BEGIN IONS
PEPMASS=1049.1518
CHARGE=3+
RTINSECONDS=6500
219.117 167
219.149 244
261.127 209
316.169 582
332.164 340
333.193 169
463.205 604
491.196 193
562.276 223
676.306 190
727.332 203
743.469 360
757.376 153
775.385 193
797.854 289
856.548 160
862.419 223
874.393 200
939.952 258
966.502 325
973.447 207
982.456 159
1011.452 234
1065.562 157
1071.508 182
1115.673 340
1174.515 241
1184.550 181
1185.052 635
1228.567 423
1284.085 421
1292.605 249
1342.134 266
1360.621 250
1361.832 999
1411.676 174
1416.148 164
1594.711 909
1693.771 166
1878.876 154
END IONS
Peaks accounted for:
y2+ +WK	333.193
y5+ +SC[Carbamidomethyl]F	727.332
y6+ +F	874.393
y7+ +H	1011.452
y8+ +Y	1174.515
y11+ +PHW	1594.711
y11++	797.854
y12+ +V	1693.771
y14+ +GK	1878.876
y14++	939.952
y18++	1185.052
y19++ +S	1228.567
y20++ +Q	1292.605
y21++ +V	1342.134
b3+ +MAI	316.169
b4+ +M[Oxidation]	463.205
b5+ +V	562.276
y20-NH3++	1284.085
internal-IM[Oxidation]	261.127
internal-AIM[Oxidation]	332.164
internal-PMFD	491.196
Peptide: MAIM[Oxidation]VQSPMFDGKVPHWYHFSC[Carbamidomethyl]FWK
Confidence: about even
Runners-up: M[Oxidation]AIMVQSPMFDGKVPHWYHFSC[Carbamidomethyl]FWK [less likely]
Same sequence; the site is what is uncertain.
Protein's organism: Homo sapiens
Neutral mass: 3144.434 Da

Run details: The sample comes from Homo sapiens. The proteins had been digested by trypsin. Ion dissociation was performed by HCD.